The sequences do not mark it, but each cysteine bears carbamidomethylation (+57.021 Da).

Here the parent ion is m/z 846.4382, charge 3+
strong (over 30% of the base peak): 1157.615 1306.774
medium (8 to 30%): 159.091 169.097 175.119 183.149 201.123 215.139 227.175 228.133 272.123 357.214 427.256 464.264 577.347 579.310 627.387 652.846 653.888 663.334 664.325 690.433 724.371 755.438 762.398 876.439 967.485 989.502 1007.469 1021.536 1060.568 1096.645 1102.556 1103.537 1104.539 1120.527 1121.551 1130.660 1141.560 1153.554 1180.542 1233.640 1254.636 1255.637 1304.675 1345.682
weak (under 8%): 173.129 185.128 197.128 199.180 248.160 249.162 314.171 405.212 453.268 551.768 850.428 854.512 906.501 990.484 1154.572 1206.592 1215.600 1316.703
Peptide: LYQMQANGTLLFPAINVNDSVTK
Estimated probability: 0.99
Formula: C113H181N29O35S
Matched intensity: 40%
Cleavages seen: 11 of 22
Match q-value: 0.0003
Neutral mass: 2536.293 Da
Order not fixed by the main ion series: L1-Q3, M4-Q5, A6-T9, A14-I15, N18-V21, T22-K23
Ion assignments:
ion	m/z
y2	248.160
a2	249.162
b3	405.212
y11++	579.310
y12++	652.846
y6	663.334
b5	664.325
y7	762.398
y8	876.439
b9	1007.469
y10	1060.568
b10-H2O	1102.556
b10-NH3	1103.537
b10-NH3 M+1	1104.539
b10	1120.527
y11	1157.615
b11-H2O	1215.600
b11	1233.640
y12	1304.675

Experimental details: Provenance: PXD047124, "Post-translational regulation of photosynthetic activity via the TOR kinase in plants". The origin of the sample is Nicotiana benthamiana. Recorded for this sample: material: leaf; treatment: biotin labelling; time: 30 min; extract: streptavidin enrichment of biotinylated proteins. Digestion of the proteins employed trypsin. Spectra were acquired by HCD fragmentation; the instrument was Q Exactive.